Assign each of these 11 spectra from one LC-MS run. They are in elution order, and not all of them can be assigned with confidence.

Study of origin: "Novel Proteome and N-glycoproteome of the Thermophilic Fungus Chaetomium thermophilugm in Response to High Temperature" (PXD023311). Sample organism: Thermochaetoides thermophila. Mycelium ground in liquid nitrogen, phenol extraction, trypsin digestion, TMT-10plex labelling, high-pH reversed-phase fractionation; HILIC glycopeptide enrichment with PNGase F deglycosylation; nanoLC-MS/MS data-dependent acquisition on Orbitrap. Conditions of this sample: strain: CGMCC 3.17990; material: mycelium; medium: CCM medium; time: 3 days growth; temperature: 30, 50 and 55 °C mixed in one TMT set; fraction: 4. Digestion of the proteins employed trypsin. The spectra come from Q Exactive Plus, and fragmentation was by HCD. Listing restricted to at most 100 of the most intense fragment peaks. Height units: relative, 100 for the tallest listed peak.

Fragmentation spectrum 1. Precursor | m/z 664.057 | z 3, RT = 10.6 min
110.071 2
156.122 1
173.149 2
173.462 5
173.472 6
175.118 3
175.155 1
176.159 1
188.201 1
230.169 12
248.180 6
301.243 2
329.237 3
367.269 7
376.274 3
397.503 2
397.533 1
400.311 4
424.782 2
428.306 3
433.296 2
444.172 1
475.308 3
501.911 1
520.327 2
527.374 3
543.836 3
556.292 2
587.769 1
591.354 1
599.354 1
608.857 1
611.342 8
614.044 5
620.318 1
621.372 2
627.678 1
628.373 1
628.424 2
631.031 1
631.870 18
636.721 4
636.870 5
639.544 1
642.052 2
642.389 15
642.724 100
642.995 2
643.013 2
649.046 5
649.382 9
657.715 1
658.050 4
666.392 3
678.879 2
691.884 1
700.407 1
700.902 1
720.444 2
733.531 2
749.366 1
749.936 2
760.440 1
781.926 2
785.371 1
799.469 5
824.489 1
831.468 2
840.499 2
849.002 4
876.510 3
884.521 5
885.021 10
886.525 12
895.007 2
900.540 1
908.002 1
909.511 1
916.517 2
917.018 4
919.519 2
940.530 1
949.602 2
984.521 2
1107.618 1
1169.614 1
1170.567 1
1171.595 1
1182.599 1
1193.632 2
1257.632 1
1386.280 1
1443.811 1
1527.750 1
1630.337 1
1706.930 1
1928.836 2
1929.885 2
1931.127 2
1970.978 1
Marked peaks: 376.27 -> y1; 733.53 -> y2; 367.27 -> y2²⁺; 424.78 -> y3²⁺; 949.60 -> y4; 475.31 -> y4²⁺; 543.84 -> y5²⁺; 781.93 -> y9²⁺; 831.47 -> y10²⁺; 329.24 -> b1; 428.31 -> b2; 527.37 -> b3; 628.42 -> b4; 1257.63 -> b9; 599.35 -> y6-H2O²⁺; 749.94 -> y9-CH4SO²⁺; 799.47 -> y10-CH4SO²⁺; 840.50 -> b6-CH4SO; 1193.63 -> b9-CH4SO; 620.32 -> b9-H2O²⁺; 301.24 -> a1; 400.31 -> a2; 642.72 -> precursor-CH4SO³⁺; 658.05 -> precursor-H2O³⁺; 110.07 -> H immonium; 230.17 -> intact tag
Leading candidate: (tmt)-VVVTM(ox)EHTDK(tmt)K(tmt) (prob. 90%)
Formula: C79[13C]12H155N18[15N]3O25S
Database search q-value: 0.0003
Observed mass: 1989.149 Da

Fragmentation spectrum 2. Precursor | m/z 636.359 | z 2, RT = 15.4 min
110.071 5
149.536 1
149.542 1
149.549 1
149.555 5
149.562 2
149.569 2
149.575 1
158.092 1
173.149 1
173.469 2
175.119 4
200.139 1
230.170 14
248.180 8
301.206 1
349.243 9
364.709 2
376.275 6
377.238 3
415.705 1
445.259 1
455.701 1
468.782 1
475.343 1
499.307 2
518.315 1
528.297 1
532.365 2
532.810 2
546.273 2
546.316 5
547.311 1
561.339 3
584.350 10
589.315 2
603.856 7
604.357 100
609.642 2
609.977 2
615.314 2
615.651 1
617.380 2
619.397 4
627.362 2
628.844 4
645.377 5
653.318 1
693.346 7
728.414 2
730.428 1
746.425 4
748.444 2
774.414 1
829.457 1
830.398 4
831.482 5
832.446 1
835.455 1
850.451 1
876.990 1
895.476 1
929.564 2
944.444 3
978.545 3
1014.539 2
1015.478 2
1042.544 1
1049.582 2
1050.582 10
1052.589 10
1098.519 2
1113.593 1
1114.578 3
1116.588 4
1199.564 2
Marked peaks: 376.28 -> y1; 475.34 -> y2; 532.37 -> y3; 619.40 -> y4; 748.44 -> y5; 895.48 -> y6; 377.24 -> b1; 653.32 -> b3; 730.43 -> y5-H2O; 831.48 -> y6-CH4SO; 589.32 -> b3-CH4SO; 349.24 -> a1; 604.36 -> precursor-CH4SO²⁺; 230.17 -> intact tag
Leading candidate: (tmt)-FM(ox)ESGVK(tmt) (prob. 90%)
Formula: C51[13C]8H96N10[15N]2O16S
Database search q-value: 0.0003
Observed mass: 1270.703 Da
Likely interfering peptide: (tmt)-TGGTVTM(ox)ANHFNAWR/3 at m/z 636.65, with 175.12 -> y1; 445.26 -> b3; 645.38 -> b5; 693.35 -> y5; 746.43 -> b6; 944.44 -> y7

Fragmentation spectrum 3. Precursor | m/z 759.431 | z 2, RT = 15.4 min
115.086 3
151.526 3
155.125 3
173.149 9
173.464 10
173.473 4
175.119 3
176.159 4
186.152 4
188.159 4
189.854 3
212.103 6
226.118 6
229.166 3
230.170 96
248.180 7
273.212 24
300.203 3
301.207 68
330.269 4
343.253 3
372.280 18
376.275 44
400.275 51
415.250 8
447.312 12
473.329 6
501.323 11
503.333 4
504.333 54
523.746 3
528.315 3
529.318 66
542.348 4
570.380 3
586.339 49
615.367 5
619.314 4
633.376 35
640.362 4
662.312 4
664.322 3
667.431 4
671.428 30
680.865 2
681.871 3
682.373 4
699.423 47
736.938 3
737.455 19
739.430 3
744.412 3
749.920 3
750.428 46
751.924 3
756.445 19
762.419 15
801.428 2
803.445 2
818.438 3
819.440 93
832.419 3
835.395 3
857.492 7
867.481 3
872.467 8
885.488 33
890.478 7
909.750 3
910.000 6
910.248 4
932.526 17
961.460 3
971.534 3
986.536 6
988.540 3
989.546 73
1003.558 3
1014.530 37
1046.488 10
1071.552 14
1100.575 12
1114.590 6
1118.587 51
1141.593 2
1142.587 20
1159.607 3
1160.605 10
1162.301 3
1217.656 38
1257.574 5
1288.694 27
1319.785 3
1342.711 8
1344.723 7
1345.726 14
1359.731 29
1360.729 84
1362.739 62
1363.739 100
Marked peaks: 376.28 -> y1; 447.31 -> y2; 504.33 -> y3; 633.38 -> y4; 762.42 -> y5; 819.44 -> y6; 932.53 -> y7; 989.55 -> y8; 1118.59 -> y9; 1217.66 -> y10; 301.21 -> b1; 400.28 -> b2; 529.32 -> b3; 586.34 -> b4; 699.42 -> b5; 756.45 -> b6; 885.49 -> b7; 1014.53 -> b8; 1071.55 -> b9; 1142.59 -> b10; 615.37 -> y4-H2O; 744.41 -> y5-H2O; 801.43 -> y6-H2O; 971.53 -> y8-H2O; 1100.58 -> y9-H2O; 867.48 -> b7-H2O; 273.21 -> a1; 372.28 -> a2; 501.32 -> a3; 671.43 -> a5; 857.49 -> a7; 986.54 -> a8; 1114.59 -> a10; 750.43 -> precursor-H2O²⁺; 230.17 -> intact tag
Leading candidate: (tmt)-AVEGIGEEGAK(tmt) (prob. 99%)
Formula: C60[13C]8H114N14[15N]2O22
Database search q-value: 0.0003
Observed mass: 1516.847 Da

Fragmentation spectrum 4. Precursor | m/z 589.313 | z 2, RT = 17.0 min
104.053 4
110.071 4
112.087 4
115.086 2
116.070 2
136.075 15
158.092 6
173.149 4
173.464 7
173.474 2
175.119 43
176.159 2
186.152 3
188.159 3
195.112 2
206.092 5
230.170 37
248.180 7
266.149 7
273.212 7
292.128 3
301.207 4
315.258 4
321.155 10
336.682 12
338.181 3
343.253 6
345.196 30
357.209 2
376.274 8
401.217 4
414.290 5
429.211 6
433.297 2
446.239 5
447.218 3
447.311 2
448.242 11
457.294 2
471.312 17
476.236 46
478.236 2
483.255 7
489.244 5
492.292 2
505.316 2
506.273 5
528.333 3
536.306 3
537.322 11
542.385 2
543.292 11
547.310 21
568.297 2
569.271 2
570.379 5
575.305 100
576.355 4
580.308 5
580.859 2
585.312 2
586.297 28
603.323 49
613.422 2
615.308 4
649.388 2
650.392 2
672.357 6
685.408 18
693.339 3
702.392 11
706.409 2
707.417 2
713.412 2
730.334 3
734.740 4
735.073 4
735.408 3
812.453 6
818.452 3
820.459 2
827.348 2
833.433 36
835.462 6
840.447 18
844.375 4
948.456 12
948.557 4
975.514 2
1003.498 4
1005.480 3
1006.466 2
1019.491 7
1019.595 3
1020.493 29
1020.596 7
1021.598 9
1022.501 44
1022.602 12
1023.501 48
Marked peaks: 175.12 -> y1; 338.18 -> y2; 506.27 -> y4; 603.32 -> y5; 702.39 -> y6; 833.43 -> y7; 345.20 -> b1; 476.24 -> b2; 575.31 -> b3; 672.36 -> b4; 840.45 -> b6; 158.09 -> y1-NH3; 321.16 -> y2-NH3; 489.24 -> y4-NH3; 586.30 -> y5-NH3; 448.24 -> a2; 547.31 -> a3; 812.45 -> a6; 580.31 -> precursor-H2O²⁺; 195.11 -> int. PP; 266.15 -> int. PPA; 429.21 -> int. PPAY; 104.05 -> M immonium; 112.09 -> R-NH3 immonium; 136.08 -> Y immonium; 230.17 -> intact tag
Leading candidate: (tmt)-DMVPPAYR (prob. 99%)
Formula: C50[13C]4H85N12[15N]O14S
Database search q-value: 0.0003
Observed mass: 1176.611 Da

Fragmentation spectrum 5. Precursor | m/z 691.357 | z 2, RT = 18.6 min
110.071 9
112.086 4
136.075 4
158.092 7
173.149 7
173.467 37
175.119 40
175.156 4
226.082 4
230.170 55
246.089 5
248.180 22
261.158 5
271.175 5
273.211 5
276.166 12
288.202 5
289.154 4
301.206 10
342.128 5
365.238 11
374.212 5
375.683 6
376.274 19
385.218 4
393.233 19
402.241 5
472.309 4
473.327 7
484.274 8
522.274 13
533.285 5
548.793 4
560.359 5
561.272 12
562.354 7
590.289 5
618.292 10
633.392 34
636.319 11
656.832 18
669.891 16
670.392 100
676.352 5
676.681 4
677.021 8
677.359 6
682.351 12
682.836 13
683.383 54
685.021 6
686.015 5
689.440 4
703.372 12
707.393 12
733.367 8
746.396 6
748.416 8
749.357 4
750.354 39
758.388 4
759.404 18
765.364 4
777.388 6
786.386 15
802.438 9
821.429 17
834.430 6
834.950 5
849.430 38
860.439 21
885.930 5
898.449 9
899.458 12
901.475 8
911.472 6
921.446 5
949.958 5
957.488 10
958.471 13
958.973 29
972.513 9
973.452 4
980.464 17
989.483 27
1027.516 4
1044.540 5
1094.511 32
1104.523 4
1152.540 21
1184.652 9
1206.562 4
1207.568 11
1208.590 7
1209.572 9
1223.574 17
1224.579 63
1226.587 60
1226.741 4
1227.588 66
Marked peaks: 175.12 -> y1; 288.20 -> y2; 402.24 -> y3; 533.29 -> y4; 746.40 -> y6; 860.44 -> y7; 989.48 -> y8; 393.23 -> b1; 522.27 -> b2; 636.32 -> b3; 750.35 -> b4; 849.43 -> b5; 980.46 -> b6; 1094.51 -> b7; 158.09 -> y1-NH3; 271.18 -> y2-NH3; 385.22 -> y3-NH3; 365.24 -> a1; 821.43 -> a5; 682.35 -> precursor-H2O²⁺; 112.09 -> R-NH3 immonium; 136.08 -> Y immonium; 230.17 -> intact tag
Leading candidate: (tmt)-YENNVMNIR (prob. 99%)
Formula: C56[13C]4H97N16[15N]O18S
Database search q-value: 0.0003
Observed mass: 1380.699 Da

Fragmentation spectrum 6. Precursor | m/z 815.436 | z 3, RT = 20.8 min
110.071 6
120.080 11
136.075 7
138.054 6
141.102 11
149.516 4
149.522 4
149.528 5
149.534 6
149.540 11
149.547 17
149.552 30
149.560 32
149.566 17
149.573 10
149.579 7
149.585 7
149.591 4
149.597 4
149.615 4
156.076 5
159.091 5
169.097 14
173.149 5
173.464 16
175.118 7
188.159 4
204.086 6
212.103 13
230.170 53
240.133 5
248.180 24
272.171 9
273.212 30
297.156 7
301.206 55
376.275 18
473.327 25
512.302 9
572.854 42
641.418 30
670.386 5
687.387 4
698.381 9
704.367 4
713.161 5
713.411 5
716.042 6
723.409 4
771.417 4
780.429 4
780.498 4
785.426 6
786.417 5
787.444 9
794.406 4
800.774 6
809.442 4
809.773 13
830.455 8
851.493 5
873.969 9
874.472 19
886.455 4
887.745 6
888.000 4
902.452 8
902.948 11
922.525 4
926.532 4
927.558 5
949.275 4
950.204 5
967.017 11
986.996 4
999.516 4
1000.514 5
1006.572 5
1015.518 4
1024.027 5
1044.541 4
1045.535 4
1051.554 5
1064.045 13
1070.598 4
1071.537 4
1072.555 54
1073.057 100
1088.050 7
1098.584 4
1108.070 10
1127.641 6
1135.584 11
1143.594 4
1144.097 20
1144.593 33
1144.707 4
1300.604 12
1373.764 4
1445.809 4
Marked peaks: 376.28 -> y1; 473.33 -> y2; 641.42 -> y4; 1144.71 -> y8; 572.85 -> y8²⁺; 1373.76 -> y10; 687.39 -> y10²⁺; 830.46 -> y13²⁺; 873.97 -> y14²⁺; 967.02 -> y15²⁺; 1024.03 -> y16²⁺; 1072.56 -> y17²⁺; 301.21 -> b1; 512.30 -> b3; 698.38 -> b4; 886.46 -> b6; 1000.51 -> b7; 1071.54 -> b8; 1300.60 -> b10; 902.45 -> b14²⁺; 780.50 -> y5-NH3; 927.56 -> y6-NH3; 771.42 -> y12-NH3²⁺; 1015.52 -> y16-NH3²⁺; 1064.05 -> y17-NH3²⁺; 273.21 -> a1; 670.39 -> a4; 809.44 -> precursor-H2O³⁺; 809.77 -> precursor-NH3³⁺; 120.08 -> F immonium; 159.09 -> W immonium; 230.17 -> intact tag; 902.95 -> b14²⁺+i; 1073.06 -> y17²⁺+i
Leading candidate: (tmt)-APNWSTNANDTVFRPAPK(tmt) (prob. 99%)
Formula: C104[13C]8H172N28[15N]2O31
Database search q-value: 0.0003
Observed mass: 2443.286 Da

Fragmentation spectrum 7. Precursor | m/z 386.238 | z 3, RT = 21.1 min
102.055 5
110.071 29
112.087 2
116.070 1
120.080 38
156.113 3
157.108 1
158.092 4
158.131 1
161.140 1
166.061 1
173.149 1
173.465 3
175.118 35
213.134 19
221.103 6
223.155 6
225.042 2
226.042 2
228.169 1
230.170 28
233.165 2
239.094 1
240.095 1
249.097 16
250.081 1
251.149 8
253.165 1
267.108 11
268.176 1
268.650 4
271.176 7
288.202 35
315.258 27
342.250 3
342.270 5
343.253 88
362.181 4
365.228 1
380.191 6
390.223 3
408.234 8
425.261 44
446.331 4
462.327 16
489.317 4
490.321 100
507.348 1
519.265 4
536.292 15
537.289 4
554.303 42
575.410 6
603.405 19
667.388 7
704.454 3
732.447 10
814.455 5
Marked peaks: 175.12 -> y1; 288.20 -> y2; 425.26 -> y3; 213.13 -> y3²⁺; 554.30 -> y4; 667.39 -> y5; 814.46 -> y6; 343.25 -> b1; 490.32 -> b2; 603.41 -> b3; 732.45 -> b4; 157.11 -> y1-H2O; 158.09 -> y1-NH3; 271.18 -> y2-NH3; 408.23 -> y3-NH3; 536.29 -> y4-H2O; 268.65 -> y4-H2O²⁺; 315.26 -> a1; 462.33 -> a2; 575.41 -> a3; 704.45 -> a4; 223.16 -> int. HL-CO; 249.10 -> int. EH-H2O; 251.15 -> int. HL; 267.11 -> int. EH; 362.18 -> int. IEH-H2O; 380.19 -> int. IEH; 102.06 -> E immonium; 110.07 -> H immonium; 112.09 -> R-NH3 immonium; 120.08 -> F immonium; 230.17 -> intact tag
Leading candidate: (tmt)-IFIEHLR (prob. 50%); or (tmt)-LFLEHIR (prob. 50%)
Observed mass: 1155.692 Da

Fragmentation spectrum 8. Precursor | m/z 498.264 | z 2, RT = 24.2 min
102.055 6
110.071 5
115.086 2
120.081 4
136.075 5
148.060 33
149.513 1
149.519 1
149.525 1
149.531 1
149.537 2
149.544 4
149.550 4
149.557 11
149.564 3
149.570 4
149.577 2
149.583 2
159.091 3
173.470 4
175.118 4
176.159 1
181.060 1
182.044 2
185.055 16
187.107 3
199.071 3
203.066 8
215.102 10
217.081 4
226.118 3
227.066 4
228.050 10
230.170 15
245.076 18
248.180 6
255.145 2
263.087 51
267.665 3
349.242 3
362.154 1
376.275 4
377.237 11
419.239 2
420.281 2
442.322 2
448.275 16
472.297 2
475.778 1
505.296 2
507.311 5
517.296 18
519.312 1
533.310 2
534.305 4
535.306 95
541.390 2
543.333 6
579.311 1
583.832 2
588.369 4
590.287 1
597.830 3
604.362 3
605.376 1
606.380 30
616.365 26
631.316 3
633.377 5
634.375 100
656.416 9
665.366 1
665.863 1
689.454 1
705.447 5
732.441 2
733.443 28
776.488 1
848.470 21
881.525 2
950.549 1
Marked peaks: 148.06 -> y1; 263.09 -> y2; 362.15 -> y3; 377.24 -> b1; 448.28 -> b2; 535.31 -> b3; 634.38 -> b4; 733.44 -> b5; 848.47 -> b6; 245.08 -> y2-H2O; 517.30 -> b3-H2O; 616.37 -> b4-H2O; 349.24 -> a1; 420.28 -> a2; 507.31 -> a3; 606.38 -> a4; 705.45 -> a5; 187.11 -> int. SV; 215.10 -> int. VD; 102.06 -> E immonium; 120.08 -> F immonium; 230.17 -> intact tag
Leading candidate: (tmt)-FASVVDE (prob. 99%)
Formula: C42[13C]4H71N8[15N]O15
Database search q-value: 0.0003
Observed mass: 994.513 Da

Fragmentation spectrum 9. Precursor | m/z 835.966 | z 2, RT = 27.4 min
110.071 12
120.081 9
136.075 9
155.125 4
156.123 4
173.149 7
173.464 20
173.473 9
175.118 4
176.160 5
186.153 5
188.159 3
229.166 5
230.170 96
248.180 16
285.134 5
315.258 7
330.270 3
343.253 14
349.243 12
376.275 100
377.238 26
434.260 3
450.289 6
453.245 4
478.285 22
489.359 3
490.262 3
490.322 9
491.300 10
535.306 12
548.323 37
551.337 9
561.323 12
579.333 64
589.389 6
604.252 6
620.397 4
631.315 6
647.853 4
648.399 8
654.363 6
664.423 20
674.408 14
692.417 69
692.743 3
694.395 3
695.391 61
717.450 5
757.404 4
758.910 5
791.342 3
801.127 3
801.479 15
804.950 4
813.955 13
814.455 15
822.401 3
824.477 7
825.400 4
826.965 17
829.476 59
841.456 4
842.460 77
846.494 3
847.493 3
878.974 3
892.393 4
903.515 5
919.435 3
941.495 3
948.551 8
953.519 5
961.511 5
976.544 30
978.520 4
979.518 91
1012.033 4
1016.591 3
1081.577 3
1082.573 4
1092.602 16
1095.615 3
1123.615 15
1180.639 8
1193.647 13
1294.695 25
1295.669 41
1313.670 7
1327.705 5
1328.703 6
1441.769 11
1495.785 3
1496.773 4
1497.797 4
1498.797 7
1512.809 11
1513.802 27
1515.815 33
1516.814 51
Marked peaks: 376.28 -> y1; 491.30 -> y2; 548.32 -> y3; 695.39 -> y4; 842.46 -> y5; 979.52 -> y6; 490.26 -> y6²⁺; 1092.60 -> y7; 1193.65 -> y8; 1294.70 -> y9; 647.85 -> y9²⁺; 377.24 -> b1; 478.29 -> b2; 579.33 -> b3; 692.42 -> b4; 829.48 -> b5; 976.54 -> b6; 1123.62 -> b7; 1180.64 -> b8; 1295.67 -> b9; 961.51 -> y6-H2O; 561.32 -> b3-H2O; 674.41 -> b4-H2O; 349.24 -> a1; 450.29 -> a2; 551.34 -> a3; 664.42 -> a4; 801.48 -> a5; 948.55 -> a6; 1095.62 -> a7; 826.97 -> precursor-H2O²⁺; 285.13 -> int. HF; 453.25 -> int. TTIH; 110.07 -> H immonium; 120.08 -> F immonium; 230.17 -> intact tag
Leading candidate: (tmt)-FTTIHFFGDK(tmt) (prob. 99%)
Formula: C75[13C]8H121N15[15N]2O19
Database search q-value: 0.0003
Observed mass: 1669.917 Da
Likely interfering peptide: (tmt)-IFVQEGIYDK(tmt)/2 at m/z 835.48, with 490.32 -> b2; 589.39 -> b3; 654.36 -> y3; 717.45 -> b4; 846.49 -> b5; 903.52 -> b6; 953.52 -> y6; 1016.59 -> b7; 1081.58 -> y7; 1327.71 -> y9

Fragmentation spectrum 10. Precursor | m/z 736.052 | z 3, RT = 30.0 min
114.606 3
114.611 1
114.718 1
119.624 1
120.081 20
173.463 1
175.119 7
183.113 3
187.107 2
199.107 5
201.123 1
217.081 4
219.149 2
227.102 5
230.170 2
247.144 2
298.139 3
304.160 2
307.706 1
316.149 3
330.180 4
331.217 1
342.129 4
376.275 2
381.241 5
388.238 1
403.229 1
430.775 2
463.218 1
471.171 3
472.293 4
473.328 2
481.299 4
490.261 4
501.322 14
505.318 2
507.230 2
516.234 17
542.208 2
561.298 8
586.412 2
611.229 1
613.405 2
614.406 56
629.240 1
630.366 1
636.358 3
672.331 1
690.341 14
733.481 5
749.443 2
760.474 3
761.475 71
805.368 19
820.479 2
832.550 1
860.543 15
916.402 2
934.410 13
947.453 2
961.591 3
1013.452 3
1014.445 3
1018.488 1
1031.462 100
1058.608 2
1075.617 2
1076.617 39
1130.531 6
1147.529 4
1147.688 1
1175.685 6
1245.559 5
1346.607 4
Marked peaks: 175.12 -> y1; 304.16 -> y2; 403.23 -> y3; 490.26 -> y4; 561.30 -> y5; 690.34 -> y6; 805.37 -> y7; 934.41 -> y8; 1031.46 -> y9; 516.23 -> y9²⁺; 1130.53 -> y10; 1245.56 -> y11; 1346.61 -> y12; 331.22 -> b1; 388.24 -> b2; 501.32 -> b3; 614.41 -> b4; 761.48 -> b5; 860.54 -> b6; 961.59 -> b7; 1076.62 -> b8; 1175.69 -> b9; 672.33 -> y6-H2O; 916.40 -> y8-H2O; 1013.45 -> y9-H2O; 1014.45 -> y9-NH3; 507.23 -> y9-H2O²⁺; 1058.61 -> b8-H2O; 473.33 -> a3; 586.41 -> a4; 733.48 -> a5; 832.55 -> a6; 1147.69 -> a9; 183.11 -> int. VT-H2O; 187.11 -> int. SV; 199.11 -> int. PE-CO; 201.12 -> int. VT; 217.08 -> int. TD; 219.15 -> int. FV-CO; 227.10 -> int. PE; 247.14 -> int. FV; 298.14 -> int. VTD-H2O; 316.15 -> int. VTD; 342.13 -> int. PED; 463.22 -> int. FVTD; 471.17 -> int. PEDE; 542.21 -> int. PEDEA; 629.24 -> int. PEDEAS; 120.08 -> F immonium; 230.17 -> intact tag
Leading candidate: (tmt)-TGLLFVTDVPEDEASVER (prob. 99%)
Formula: C94[13C]4H157N22[15N]O34
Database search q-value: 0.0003
Observed mass: 2205.134 Da
Likely interfering peptide: (tmt)-AVTESDDAELQALMEK(tmt)/3 at m/z 736.72, with 376.28 -> y1; 505.32 -> y2; 630.37 -> b4; 636.36 -> y3; 749.44 -> y4; 820.48 -> y5; 947.45 -> b7; 1018.49 -> b8; 1147.53 -> b9

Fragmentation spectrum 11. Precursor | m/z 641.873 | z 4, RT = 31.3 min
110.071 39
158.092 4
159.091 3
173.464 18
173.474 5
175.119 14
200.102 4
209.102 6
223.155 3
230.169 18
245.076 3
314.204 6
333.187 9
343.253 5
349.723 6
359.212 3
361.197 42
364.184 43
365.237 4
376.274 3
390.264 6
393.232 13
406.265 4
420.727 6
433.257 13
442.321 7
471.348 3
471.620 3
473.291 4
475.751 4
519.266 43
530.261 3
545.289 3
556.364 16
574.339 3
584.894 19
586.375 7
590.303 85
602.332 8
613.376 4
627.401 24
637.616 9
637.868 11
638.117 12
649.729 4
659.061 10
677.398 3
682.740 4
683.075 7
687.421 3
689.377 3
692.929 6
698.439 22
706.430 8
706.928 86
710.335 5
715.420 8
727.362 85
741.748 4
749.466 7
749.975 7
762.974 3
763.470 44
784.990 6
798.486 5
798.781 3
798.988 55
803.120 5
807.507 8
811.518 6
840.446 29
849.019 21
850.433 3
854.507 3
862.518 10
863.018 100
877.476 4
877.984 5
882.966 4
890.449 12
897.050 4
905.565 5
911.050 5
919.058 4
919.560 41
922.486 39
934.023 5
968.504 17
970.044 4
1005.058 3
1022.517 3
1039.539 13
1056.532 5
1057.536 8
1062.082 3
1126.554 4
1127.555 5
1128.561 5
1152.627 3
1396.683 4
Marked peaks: 175.12 -> y1; 333.19 -> y3; 519.27 -> y4; 590.30 -> y5; 727.36 -> y6; 364.18 -> y6²⁺; 840.45 -> y7; 420.73 -> y7²⁺; 968.50 -> y8; 1039.54 -> y9; 1152.63 -> y10; 1396.68 -> y12; 877.48 -> y13²⁺; 934.02 -> y14²⁺; 1005.06 -> y16²⁺; 1062.08 -> y17²⁺; 343.25 -> b1; 442.32 -> b2; 556.36 -> b3; 627.40 -> b4; 698.44 -> b5; 811.52 -> b6; 584.89 -> b7²⁺; 706.93 -> b9²⁺; 763.47 -> b10²⁺; 798.99 -> b11²⁺; 863.02 -> b12²⁺; 919.56 -> b13²⁺; 659.06 -> b14³⁺; 682.74 -> b15³⁺; 158.09 -> y1-NH3; 710.34 -> y6-NH3; 475.75 -> y8-H2O²⁺; 1022.52 -> y9-NH3; 854.51 -> b12-NH3²⁺; 911.05 -> b13-NH3²⁺; 637.62 -> precursor-NH3⁴⁺; 200.10 -> int. AQ; 209.10 -> int. HA; 245.08 -> int. DE; 471.35 -> int. LK(tmt); 473.29 -> int. K(tmt)D; 586.38 -> int. LK(tmt)D; 602.33 -> int. K(tmt)DE; 715.42 -> int. LK(tmt)DE; 110.07 -> H immonium; 159.09 -> W immonium; 230.17 -> intact tag; 637.87 -> precursor-NH3⁴⁺+i; 638.12 -> precursor-NH3⁴⁺+2i; 683.08 -> b15³⁺+i; 877.98 -> y13²⁺+i
Leading candidate: (tmt)-LVNAALK(tmt)DEIAQIHAWSAR (prob. 99%)
Formula: C110[13C]8H192N30[15N]2O31
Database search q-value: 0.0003
Observed mass: 2563.463 Da